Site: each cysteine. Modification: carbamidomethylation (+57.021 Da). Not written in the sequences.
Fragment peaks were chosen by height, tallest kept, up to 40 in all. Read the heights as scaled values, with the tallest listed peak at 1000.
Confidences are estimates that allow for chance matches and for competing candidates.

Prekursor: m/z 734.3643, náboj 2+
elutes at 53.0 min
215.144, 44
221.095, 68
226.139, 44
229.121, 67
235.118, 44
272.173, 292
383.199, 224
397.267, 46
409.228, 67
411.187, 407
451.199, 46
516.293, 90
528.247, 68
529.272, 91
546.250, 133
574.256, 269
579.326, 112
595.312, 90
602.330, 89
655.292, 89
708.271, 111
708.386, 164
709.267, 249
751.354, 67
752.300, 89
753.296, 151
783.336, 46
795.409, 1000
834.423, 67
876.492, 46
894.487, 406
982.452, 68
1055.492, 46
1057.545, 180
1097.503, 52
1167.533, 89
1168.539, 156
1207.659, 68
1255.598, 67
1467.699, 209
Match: [-17.0265]-QADLYVSEGLHPR (0.99)
Mods: cyclisation to pyroglutamate on the N-terminus
Formula: C65H98N18O21
Monoisotopic mass: 1466.7154 Da
Matched intensity: 53%
Order taken from the database: Q1-L4, G9-L10, P12-R13
Marked peaks:
215.144, 44 [?]
221.095, 68 [?]
226.139, 44 [?]
229.121, 67 [?]
235.118, 44 [internal HP]
272.173, 292 [y2]
383.199, 224 [?]
397.267, 46 [?]
409.228, 67 [y3]
411.187, 407 [b4]
451.199, 46 [?]
516.293, 90 [?]
528.247, 68 [?]
529.272, 91 [y9²⁺]
546.250, 133 [?]
574.256, 269 [b5]
579.326, 112 [y5]
595.312, 90 [?]
602.330, 89 [?]
655.292, 89 [?]
708.271, 111 [?]
708.386, 164 [y6]
709.267, 249 [?]
751.354, 67 [?]
752.300, 89 [?]
753.296, 151 [?]
783.336, 46 [?]
795.409, 1000 [y7]
834.423, 67 [?]
876.492, 46 [?]
894.487, 406 [y8]
982.452, 68 [?]
1055.492, 46 [?]
1057.545, 180 [y9]
1097.503, 52 [?]
1167.533, 89 [?]
1168.539, 156 [?]
1207.659, 68 [?]
1255.598, 67 [?]
1467.699, 209 [?]

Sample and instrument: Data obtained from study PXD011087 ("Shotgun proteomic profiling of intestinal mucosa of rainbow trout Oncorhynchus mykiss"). The sample under study is from Oncorhynchus mykiss. Recorded for this sample: material: posterior intestinal mucosa; treatment: mock exposure (sterile tryptic soya broth); time: 3 days post exposure; extract: FASP tryptic digest. Digestion: trypsin. For these measurements the instrument was TripleTOF 5600.